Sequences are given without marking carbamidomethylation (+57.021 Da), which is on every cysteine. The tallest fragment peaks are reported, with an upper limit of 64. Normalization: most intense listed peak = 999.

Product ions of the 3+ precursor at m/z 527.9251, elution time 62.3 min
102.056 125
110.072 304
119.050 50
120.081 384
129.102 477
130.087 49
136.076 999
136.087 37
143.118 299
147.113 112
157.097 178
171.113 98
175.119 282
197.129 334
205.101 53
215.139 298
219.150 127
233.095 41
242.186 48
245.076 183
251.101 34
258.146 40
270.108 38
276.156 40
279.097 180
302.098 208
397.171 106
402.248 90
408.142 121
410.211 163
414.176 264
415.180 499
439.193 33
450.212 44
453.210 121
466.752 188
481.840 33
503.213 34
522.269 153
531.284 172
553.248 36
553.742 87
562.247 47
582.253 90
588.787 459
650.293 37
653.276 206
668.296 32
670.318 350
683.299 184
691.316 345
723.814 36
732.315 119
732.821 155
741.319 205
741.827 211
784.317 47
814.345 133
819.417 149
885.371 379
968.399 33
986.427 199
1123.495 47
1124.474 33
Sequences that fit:
1. ELYDELKCENIR, 99%
PTMs: only the fixed ones; Elemental formula: C67H108N18O24S; Theoretical neutral mass: 1580.7505 Da; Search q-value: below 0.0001; Residues the ladder does not order: E1-L2, D4-E5, N10-I11
Peak labels:
| m/z | ion |
|---|---|
| 136.076 | immonium Y |
| 588.787 | y9++ |
| 670.318 | y10++ |
| 691.316 | y5+ |
| 215.139 | a2+ |
| 175.119 | y1+ |
| 466.752 | y7++ |
| 531.284 | y4+ |
| 410.211 | y6++ |
| 522.269 | y8-H2O++ |
| 819.417 | y6+ |
| 102.056 | a1+ |
| 408.142 | internal YDE |
| 402.248 | y3+ |
| 582.253 | b9-NH3++ |
| 503.213 | b4-H2O+ |

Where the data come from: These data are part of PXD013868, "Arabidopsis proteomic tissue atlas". Sample source (organism): Arabidopsis thaliana. Recorded for this sample: strain: Columbia-0; genotype: wild type. Protease: trypsin. Fragmentation was carried out by HCD, with Q Exactive HF as the instrument.